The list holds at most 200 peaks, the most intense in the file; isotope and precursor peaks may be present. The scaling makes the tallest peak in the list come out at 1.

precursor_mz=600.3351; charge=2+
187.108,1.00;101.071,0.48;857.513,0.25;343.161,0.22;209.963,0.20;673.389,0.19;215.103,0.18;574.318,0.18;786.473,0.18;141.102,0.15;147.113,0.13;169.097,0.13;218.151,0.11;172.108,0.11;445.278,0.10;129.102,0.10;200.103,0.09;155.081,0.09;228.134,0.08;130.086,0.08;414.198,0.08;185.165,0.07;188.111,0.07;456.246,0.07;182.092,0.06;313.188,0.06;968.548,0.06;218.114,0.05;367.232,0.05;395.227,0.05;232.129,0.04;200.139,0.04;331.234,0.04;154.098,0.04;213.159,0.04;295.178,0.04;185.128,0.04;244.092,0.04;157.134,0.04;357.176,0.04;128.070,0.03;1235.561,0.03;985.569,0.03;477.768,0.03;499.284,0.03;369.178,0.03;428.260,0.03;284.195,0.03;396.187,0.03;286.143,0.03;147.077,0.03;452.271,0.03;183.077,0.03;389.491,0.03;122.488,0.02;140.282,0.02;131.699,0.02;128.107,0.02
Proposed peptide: N[Deamidated]VQALVENLAK
Conf.: almost certain, 99%
Chemical formula: C52H90N14O18 | Calculated monoisotopic mass: 1198.6558 Da | Precursor error: -0.1 ppm | Explained intensity: 76% | Bond coverage: 9 of 10 | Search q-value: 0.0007 | Protein's organism: Cupriavidus necator | Order not shown by the fragments: N1-V2
Peak identities:
ion	m/z
y1+	147.113
y2+	218.151
y3+	331.234
y4+	445.278
y5+	574.318
y6+	673.389
y7+	786.473
y8+	857.513
y9+	985.569
b2+	215.103
b3+	343.161
b4+	414.198
y1-H2O+	129.102
y1-NH3+	130.086
y2-H2O+	200.139
y9-NH3+	968.548
b4-H2O+	396.187
a2+	187.108
int AL-CO	157.134
int QA-CO	172.108
int AL	185.128
int LV-CO	185.165
int QA	200.103
int LV	213.159
int VQ	228.134
int EN	244.092
int ALV	284.195
int QAL	313.188
int ENL	357.176
int LVEN	456.246
immonium Q	101.071
a2+ M+1	188.111

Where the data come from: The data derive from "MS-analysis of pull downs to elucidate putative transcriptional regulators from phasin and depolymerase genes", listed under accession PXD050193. Species: Cupriavidus necator H16. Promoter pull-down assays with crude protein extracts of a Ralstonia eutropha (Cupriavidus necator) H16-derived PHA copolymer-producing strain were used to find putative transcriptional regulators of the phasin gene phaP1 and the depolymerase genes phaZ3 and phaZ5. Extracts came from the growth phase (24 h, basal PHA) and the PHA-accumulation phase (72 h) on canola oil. Conditions of this sample: strain: Re2058/pCB113 (derived from H16); material: promoter pull-down eluate from crude protein extract; medium: mineral salts medium with canola oil and urea; treatment: promoter DNA pull-down. The protease used was trypsin. The instrument in this experiment was Q Exactive HF. Fragment peaks have been charge-reduced to 1+ wherever their charge could be determined.